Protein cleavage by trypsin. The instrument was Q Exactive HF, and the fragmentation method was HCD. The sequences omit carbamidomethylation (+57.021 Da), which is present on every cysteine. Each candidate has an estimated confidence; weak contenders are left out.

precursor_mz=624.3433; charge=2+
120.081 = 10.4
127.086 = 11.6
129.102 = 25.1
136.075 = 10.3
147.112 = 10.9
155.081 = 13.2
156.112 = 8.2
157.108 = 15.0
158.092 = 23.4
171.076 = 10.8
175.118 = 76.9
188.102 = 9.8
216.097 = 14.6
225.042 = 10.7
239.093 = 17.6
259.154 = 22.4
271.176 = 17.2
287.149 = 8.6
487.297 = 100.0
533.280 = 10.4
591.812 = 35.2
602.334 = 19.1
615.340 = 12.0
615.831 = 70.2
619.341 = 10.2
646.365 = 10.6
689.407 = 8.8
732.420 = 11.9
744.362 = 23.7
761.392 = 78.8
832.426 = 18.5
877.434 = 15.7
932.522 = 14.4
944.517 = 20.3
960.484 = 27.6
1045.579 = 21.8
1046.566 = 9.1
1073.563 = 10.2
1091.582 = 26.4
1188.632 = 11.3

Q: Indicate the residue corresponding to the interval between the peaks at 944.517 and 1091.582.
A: The observed gap, 147.065, agrees with the residue mass of phenylalanine (F), 147.068.

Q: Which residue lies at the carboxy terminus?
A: R, arginine.

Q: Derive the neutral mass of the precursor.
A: 1246.672 Da, from (m/z − 1.00728) × 2.

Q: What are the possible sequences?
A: RFTQLDAQLR - 99%

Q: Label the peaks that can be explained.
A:
487.297: y4
761.392: b6
175.118: y1
615.831: parent-NH3 2+
960.484: b8
1091.582: y9
744.362: b6-NH3
158.092: y1-NH3
1045.579: a9
944.517: y8
832.426: b7
271.176: y2-NH3
157.108: y1-H2O
615.340: parent-H2O 2+
646.365: b5
120.081: immonium F
533.280: b4
1073.563: b9
287.149: b2-NH3